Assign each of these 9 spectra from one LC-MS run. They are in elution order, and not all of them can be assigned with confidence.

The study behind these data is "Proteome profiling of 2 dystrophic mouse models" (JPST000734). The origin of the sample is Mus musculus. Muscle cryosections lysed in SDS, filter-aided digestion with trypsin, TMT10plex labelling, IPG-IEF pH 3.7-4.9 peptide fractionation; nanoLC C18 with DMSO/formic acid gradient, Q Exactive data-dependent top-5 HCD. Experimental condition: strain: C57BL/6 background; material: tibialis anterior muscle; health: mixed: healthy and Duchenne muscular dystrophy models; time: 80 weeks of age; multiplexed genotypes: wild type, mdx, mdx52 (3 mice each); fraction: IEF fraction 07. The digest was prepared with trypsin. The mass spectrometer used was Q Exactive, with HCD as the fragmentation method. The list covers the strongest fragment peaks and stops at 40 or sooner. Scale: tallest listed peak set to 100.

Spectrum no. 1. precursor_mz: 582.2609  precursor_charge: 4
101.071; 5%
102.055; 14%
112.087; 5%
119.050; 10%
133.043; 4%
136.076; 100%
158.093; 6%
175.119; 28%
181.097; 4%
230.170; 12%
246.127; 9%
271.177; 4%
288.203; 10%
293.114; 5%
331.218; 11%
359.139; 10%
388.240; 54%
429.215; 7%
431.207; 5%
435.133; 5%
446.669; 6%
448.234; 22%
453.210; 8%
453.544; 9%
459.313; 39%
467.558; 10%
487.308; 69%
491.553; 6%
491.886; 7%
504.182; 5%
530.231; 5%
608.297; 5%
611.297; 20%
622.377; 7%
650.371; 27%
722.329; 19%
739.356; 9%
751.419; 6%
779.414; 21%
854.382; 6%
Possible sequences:
1. (+229.16)-TGVYELSQPDDDQYC(+57.02)LR and a calcium ion in place of two protons (+37.947 Da), position not fixed by the fragments (strong, 90%)
Assigned peaks:
101.071; 5% [immonium Q]
102.055; 14% [immonium E]
112.087; 5% [immonium R-NH3]
119.050; 10% [?]
133.043; 4% [immonium C(cam)]
136.076; 100% [immonium Y]
158.093; 6% [y1-NH3]
175.119; 28% [y1]
181.097; 4% [?]
230.170; 12% [tag ion]
246.127; 9% [?]
271.177; 4% [y2-NH3]
288.203; 10% [y2]
293.114; 5% [int. YE]
331.218; 11% [b1]
359.139; 10% [?]
388.240; 54% [b2]
429.215; 7% [?]
431.207; 5% [y3-NH3]
435.133; 5% [?]
446.669; 6% [y6²⁺]
448.234; 22% [y3]
453.210; 8% [?]
453.544; 9% [?]
459.313; 39% [a3]
467.558; 10% [?]
487.308; 69% [b3]
491.553; 6% [?]
491.886; 7% [?]
504.182; 5% [y7²⁺]
530.231; 5% [?]
608.297; 5% [?]
611.297; 20% [y4]
622.377; 7% [a4]
650.371; 27% [b4]
722.329; 19% [y5-NH3]
739.356; 9% [y5]
751.419; 6% [a5]
779.414; 21% [b5]
854.382; 6% [?]

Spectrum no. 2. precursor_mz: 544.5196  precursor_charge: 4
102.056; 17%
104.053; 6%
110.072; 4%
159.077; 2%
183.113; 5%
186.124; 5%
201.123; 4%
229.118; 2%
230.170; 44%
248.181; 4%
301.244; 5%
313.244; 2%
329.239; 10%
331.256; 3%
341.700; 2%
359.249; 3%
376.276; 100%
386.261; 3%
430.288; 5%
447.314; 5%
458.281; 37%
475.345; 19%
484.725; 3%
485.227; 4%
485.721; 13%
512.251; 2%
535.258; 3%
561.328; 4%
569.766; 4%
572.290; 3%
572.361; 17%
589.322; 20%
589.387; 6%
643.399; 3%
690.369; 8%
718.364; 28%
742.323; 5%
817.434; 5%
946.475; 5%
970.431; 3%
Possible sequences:
1. (+229.16)-VEMEVEVSEDDANVK(+229.16), carrying an aluminium ion in place of three protons (+23.958 Da) at an undetermined site (strong, 90%)
Assigned peaks:
102.056; 17% [immonium E]
104.053; 6% [immonium M]
110.072; 4% [?]
159.077; 2% [?]
183.113; 5% [?]
186.124; 5% [?]
201.123; 4% [int. VE-CO]
229.118; 2% [int. VE]
230.170; 44% [tag ion]
248.181; 4% [?]
301.244; 5% [a1]
313.244; 2% [?]
329.239; 10% [b1]
331.256; 3% [?]
341.700; 2% [?]
359.249; 3% [y1-NH3]
376.276; 100% [y1]
386.261; 3% [?]
430.288; 5% [a2]
447.314; 5% [?]
458.281; 37% [b2]
475.345; 19% [y2]
484.725; 3% [?]
485.227; 4% [?]
485.721; 13% [?]
512.251; 2% [?]
535.258; 3% [?]
561.328; 4% [a3]
569.766; 4% [?]
572.290; 3% [?]
572.361; 17% [y3-NH3]
589.322; 20% [b3]
589.387; 6% [y3]
643.399; 3% [y4-NH3]
690.369; 8% [?]
718.364; 28% [?]
742.323; 5% [b4]
817.434; 5% [?]
946.475; 5% [?]
970.431; 3% [b6]

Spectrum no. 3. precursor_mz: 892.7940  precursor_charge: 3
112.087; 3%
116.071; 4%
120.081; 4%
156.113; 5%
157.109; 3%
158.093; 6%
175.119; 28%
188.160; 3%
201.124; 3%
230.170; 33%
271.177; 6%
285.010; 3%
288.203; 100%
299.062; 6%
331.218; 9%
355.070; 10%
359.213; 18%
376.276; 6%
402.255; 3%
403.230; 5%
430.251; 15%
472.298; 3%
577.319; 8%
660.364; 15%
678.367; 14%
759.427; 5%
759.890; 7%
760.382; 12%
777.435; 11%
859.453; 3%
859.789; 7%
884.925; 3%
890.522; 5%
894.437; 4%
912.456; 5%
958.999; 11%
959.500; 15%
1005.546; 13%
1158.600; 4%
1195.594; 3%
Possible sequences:
1. (+229.16)-EAFTVIDQNRDGIIDK(+100.02)EDLR (strong, 90%)
Assigned peaks:
112.087; 3% [immonium R-NH3]
116.071; 4% [?]
120.081; 4% [immonium F]
156.113; 5% [?]
157.109; 3% [y1-H2O]
158.093; 6% [y1-NH3]
175.119; 28% [y1]
188.160; 3% [?]
201.124; 3% [int. TV]
230.170; 33% [tag ion]
271.177; 6% [y2-NH3]
285.010; 3% [?]
288.203; 100% [y2]
299.062; 6% [?]
331.218; 9% [a1]
355.070; 10% [?]
359.213; 18% [b1]
376.276; 6% [?]
402.255; 3% [a2]
403.230; 5% [y3]
430.251; 15% [b2]
472.298; 3% [?]
577.319; 8% [b3]
660.364; 15% [?]
678.367; 14% [b4]
759.427; 5% [b5-H2O]
759.890; 7% [b11²⁺]
760.382; 12% [y5]
777.435; 11% [b5]
859.453; 3% [?]
859.789; 7% [?]
884.925; 3% [y14-H2O²⁺]
890.522; 5% [b6]
894.437; 4% [?]
912.456; 5% [?]
958.999; 11% [b15²⁺]
959.500; 15% [b15²⁺ iso1]
1005.546; 13% [b7]
1158.600; 4% [y9]
1195.594; 3% [?]

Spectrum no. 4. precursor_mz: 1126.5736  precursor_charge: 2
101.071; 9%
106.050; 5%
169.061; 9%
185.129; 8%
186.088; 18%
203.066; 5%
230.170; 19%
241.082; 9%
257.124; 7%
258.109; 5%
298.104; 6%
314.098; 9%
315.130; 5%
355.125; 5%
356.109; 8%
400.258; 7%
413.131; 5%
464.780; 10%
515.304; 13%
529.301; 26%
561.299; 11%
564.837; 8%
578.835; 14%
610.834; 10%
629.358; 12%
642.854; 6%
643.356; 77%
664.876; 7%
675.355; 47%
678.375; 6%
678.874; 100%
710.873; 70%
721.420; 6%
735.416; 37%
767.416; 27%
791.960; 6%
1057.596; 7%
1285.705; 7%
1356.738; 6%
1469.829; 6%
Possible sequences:
1. (+229.16)-M(+15.99)K(+229.16)EEEVEALLAGQEDS (weak, 60%)
Assigned peaks:
101.071; 9% [immonium Q]
106.050; 5% [y1]
169.061; 9% [?]
185.129; 8% [?]
186.088; 18% [?]
203.066; 5% [y2-H2O]
230.170; 19% [tag ion]
241.082; 9% [?]
257.124; 7% [?]
258.109; 5% [?]
298.104; 6% [?]
314.098; 9% [?]
315.130; 5% [?]
355.125; 5% [?]
356.109; 8% [?]
400.258; 7% [?]
413.131; 5% [?]
464.780; 10% [?]
515.304; 13% [?]
529.301; 26% [?]
561.299; 11% [?]
564.837; 8% [?]
578.835; 14% [?]
610.834; 10% [?]
629.358; 12% [?]
642.854; 6% [?]
643.356; 77% [?]
664.876; 7% [?]
675.355; 47% [?]
678.375; 6% [?]
678.874; 100% [?]
710.873; 70% [b8²⁺]
721.420; 6% [?]
735.416; 37% [?]
767.416; 27% [b9²⁺]
791.960; 6% [?]
1057.596; 7% [b5-CH4SO]
1285.705; 7% [b7-CH4SO]
1356.738; 6% [b8-CH4SO]
1469.829; 6% [b9-CH4SO]

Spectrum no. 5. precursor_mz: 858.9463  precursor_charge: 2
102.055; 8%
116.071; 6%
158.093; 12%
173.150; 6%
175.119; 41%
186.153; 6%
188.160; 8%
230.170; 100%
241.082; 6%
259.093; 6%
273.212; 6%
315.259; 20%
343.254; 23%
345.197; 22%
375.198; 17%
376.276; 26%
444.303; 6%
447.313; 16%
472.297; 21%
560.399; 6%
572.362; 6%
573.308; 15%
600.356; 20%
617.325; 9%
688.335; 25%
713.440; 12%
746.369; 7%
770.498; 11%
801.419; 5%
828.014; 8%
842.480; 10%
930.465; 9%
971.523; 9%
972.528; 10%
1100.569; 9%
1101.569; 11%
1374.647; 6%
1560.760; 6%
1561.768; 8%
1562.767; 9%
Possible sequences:
1. (+229.16)-LEQLQGPQE(+14.02)M(+15.99)ER (very weak, 15%)
2. (+229.16)-LEQLQGPQEM(+15.99)E(+14.02)R (very weak, 15%)
These differ only in where the modification sits.
Assigned peaks (best match):
102.055; 8% [immonium E]
116.071; 6% [?]
158.093; 12% [y1-NH3]
173.150; 6% [?]
175.119; 41% [y1]
186.153; 6% [?]
188.160; 8% [?]
230.170; 100% [tag ion]
241.082; 6% [?]
259.093; 6% [?]
273.212; 6% [?]
315.259; 20% [a1]
343.254; 23% [b1]
345.197; 22% [?]
375.198; 17% [?]
376.276; 26% [?]
444.303; 6% [a2]
447.313; 16% [?]
472.297; 21% [b2]
560.399; 6% [?]
572.362; 6% [a3]
573.308; 15% [?]
600.356; 20% [b3]
617.325; 9% [?]
688.335; 25% [?]
713.440; 12% [b4]
746.369; 7% [?]
770.498; 11% [?]
801.419; 5% [?]
828.014; 8% [?]
842.480; 10% [?]
930.465; 9% [?]
971.523; 9% [?]
972.528; 10% [?]
1100.569; 9% [?]
1101.569; 11% [?]
1374.647; 6% [?]
1560.760; 6% [?]
1561.768; 8% [?]
1562.767; 9% [?]

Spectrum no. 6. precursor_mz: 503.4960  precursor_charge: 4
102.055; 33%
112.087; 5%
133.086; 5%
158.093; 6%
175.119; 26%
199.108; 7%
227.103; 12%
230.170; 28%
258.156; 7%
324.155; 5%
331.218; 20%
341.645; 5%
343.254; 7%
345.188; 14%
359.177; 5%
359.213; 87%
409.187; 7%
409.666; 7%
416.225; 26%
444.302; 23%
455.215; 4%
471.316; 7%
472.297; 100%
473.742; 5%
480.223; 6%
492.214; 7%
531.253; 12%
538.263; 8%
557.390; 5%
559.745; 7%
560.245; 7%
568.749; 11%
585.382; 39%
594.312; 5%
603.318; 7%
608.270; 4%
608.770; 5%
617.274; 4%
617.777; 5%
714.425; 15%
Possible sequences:
1. (+229.16)-EILEPPEIDLDASM(+15.99)R + a calcium ion in place of two protons (+37.947 Da) (site open) (strong, 90%)
Assigned peaks:
102.055; 33% [immonium E]
112.087; 5% [immonium R-NH3]
133.086; 5% [?]
158.093; 6% [y1-NH3]
175.119; 26% [y1]
199.108; 7% [int. EP-CO]
227.103; 12% [int. EP]
230.170; 28% [tag ion]
258.156; 7% [y2-CH4SO]
324.155; 5% [int. EPP]
331.218; 20% [a1]
341.645; 5% [?]
343.254; 7% [?]
345.188; 14% [y3-CH4SO]
359.177; 5% [?]
359.213; 87% [b1]
409.187; 7% [y3]
409.666; 7% [?]
416.225; 26% [y4-CH4SO]
444.302; 23% [a2]
455.215; 4% [?]
471.316; 7% [?]
472.297; 100% [b2]
473.742; 5% [?]
480.223; 6% [y4]
492.214; 7% [?]
531.253; 12% [y5-CH4SO]
538.263; 8% [?]
557.390; 5% [a3]
559.745; 7% [?]
560.245; 7% [?]
568.749; 11% [?]
585.382; 39% [b3]
594.312; 5% [?]
603.318; 7% [?]
608.270; 4% [?]
608.770; 5% [?]
617.274; 4% [?]
617.777; 5% [?]
714.425; 15% [b4]

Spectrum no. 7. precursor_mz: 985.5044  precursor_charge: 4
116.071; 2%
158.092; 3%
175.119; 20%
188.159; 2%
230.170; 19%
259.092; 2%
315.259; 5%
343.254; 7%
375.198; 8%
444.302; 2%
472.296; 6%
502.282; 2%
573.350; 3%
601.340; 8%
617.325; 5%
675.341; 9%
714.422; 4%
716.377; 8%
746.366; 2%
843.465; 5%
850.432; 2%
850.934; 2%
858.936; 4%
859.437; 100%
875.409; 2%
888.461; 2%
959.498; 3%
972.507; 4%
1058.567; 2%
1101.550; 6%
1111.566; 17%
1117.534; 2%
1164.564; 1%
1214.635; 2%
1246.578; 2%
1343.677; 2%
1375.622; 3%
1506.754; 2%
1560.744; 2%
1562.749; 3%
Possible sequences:
1. (+229.16)-VWPPADRGPVPSTSGLSSEM(+15.99)LASGPIEGC(+57.02)PLLAGER with an M+3 precursor (very weak, 30%)
2. (+229.16)-VW(+15.99)PPADRGPVPSTSGLSSEMLASGPIEGC(+57.02)PLLAGER with an M+3 precursor (very weak, 10%)
These differ only in where the modification sits.
Assigned peaks (best match):
116.071; 2% [?]
158.092; 3% [y1-NH3]
175.119; 20% [y1]
188.159; 2% [?]
230.170; 19% [tag ion]
259.092; 2% [?]
315.259; 5% [?]
343.254; 7% [?]
375.198; 8% [?]
444.302; 2% [?]
472.296; 6% [?]
502.282; 2% [?]
573.350; 3% [?]
601.340; 8% [?]
617.325; 5% [?]
675.341; 9% [?]
714.422; 4% [?]
716.377; 8% [?]
746.366; 2% [?]
843.465; 5% [?]
850.432; 2% [?]
850.934; 2% [?]
858.936; 4% [b15-NH3²⁺]
859.437; 100% [b15-NH3²⁺ iso1]
875.409; 2% [?]
888.461; 2% [?]
959.498; 3% [?]
972.507; 4% [y9]
1058.567; 2% [?]
1101.550; 6% [y10]
1111.566; 17% [?]
1117.534; 2% [?]
1164.564; 1% [?]
1214.635; 2% [y11]
1246.578; 2% [?]
1343.677; 2% [?]
1375.622; 3% [?]
1506.754; 2% [?]
1560.744; 2% [?]
1562.749; 3% [?]

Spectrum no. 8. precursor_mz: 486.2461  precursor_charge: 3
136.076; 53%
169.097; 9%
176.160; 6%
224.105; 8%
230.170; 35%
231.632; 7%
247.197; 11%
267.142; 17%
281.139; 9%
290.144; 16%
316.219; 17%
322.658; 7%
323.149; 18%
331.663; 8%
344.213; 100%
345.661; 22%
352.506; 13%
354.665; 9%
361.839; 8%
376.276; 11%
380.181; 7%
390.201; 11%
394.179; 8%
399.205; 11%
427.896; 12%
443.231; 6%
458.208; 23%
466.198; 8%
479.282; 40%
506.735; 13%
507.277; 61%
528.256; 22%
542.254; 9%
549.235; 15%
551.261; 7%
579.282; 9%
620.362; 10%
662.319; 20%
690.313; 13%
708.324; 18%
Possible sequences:
1. (+229.16)-NYLEQPAILE, carrying a calcium ion in place of two protons (+37.947 Da) at an undetermined site (very weak, 25%)
Assigned peaks:
136.076; 53% [immonium Y]
169.097; 9% [?]
176.160; 6% [?]
224.105; 8% [?]
230.170; 35% [tag ion]
231.632; 7% [?]
247.197; 11% [?]
267.142; 17% [?]
281.139; 9% [?]
290.144; 16% [?]
316.219; 17% [a1]
322.658; 7% [?]
323.149; 18% [?]
331.663; 8% [?]
344.213; 100% [b1]
345.661; 22% [?]
352.506; 13% [?]
354.665; 9% [?]
361.839; 8% [?]
376.276; 11% [?]
380.181; 7% [?]
390.201; 11% [?]
394.179; 8% [?]
399.205; 11% [?]
427.896; 12% [?]
443.231; 6% [?]
458.208; 23% [?]
466.198; 8% [?]
479.282; 40% [a2]
506.735; 13% [?]
507.277; 61% [b2]
528.256; 22% [?]
542.254; 9% [?]
549.235; 15% [?]
551.261; 7% [?]
579.282; 9% [?]
620.362; 10% [b3]
662.319; 20% [?]
690.313; 13% [?]
708.324; 18% [?]

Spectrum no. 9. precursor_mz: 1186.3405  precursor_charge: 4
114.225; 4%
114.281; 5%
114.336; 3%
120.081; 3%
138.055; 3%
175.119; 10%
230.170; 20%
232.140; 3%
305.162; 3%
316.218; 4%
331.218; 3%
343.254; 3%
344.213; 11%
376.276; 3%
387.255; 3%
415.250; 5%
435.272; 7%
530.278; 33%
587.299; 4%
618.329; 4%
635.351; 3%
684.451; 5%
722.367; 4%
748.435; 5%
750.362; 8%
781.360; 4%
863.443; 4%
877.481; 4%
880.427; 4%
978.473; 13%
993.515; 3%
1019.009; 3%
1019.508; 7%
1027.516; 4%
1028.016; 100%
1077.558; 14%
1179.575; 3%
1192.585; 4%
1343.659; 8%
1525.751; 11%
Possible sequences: unknown